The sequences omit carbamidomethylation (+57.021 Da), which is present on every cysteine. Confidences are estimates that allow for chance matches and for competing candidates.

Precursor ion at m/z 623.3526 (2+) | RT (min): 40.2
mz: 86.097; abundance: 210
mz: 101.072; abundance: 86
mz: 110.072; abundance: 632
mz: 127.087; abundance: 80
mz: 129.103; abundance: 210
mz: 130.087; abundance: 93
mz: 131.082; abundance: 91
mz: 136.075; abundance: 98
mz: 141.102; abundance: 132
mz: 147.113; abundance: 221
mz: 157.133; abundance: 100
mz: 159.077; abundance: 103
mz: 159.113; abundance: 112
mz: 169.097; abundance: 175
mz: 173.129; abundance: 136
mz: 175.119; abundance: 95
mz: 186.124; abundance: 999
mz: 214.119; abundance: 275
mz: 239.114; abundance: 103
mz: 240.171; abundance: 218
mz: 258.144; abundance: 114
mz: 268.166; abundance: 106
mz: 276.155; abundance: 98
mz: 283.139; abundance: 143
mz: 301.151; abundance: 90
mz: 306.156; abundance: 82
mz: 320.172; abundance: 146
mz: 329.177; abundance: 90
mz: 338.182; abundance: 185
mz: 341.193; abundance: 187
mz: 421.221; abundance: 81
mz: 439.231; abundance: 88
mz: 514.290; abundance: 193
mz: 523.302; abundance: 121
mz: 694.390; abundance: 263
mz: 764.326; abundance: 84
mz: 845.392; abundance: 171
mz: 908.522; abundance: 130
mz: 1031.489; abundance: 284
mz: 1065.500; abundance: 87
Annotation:
m/z 147.113: y1
m/z 276.155: y2
m/z 694.390: y6
m/z 908.522: y8
m/z 338.182: b3
m/z 439.231: b4
m/z 129.103: y1-H2O
m/z 130.087: y1-NH3
m/z 258.144: y2-H2O
m/z 514.290: y9-H2O++
m/z 320.172: b3-H2O
m/z 421.221: b4-H2O
m/z 173.129: a2
m/z 306.156: int. PAH
m/z 86.097: imm. L/I
m/z 110.072: imm. H
Putative peptide: SLHTIPAHIEK
Chance of being right: 0.99
Molecular formula: C56H92N16O16
Share of listed intensity explained: 42%
Backbone bonds with an ion: 5 of 10
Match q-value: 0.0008
Source protein: 2-hydroxyacyl-CoA lyase (hacl-1, Q17474)
Position in protein: 201-211
Species: Caenorhabditis elegans
Precursor neutral mass: 1244.691 Da
Termini: one end was not made by the enzyme

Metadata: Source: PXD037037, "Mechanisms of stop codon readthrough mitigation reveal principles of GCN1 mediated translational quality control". Species listed for the study: Caenorhabditis elegans and Homo sapiens. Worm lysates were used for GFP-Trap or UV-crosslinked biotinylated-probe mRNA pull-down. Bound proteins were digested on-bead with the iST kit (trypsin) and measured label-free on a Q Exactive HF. Protease for the digest: trypsin. Spectra were recorded on Q Exactive HF using HCD fragmentation.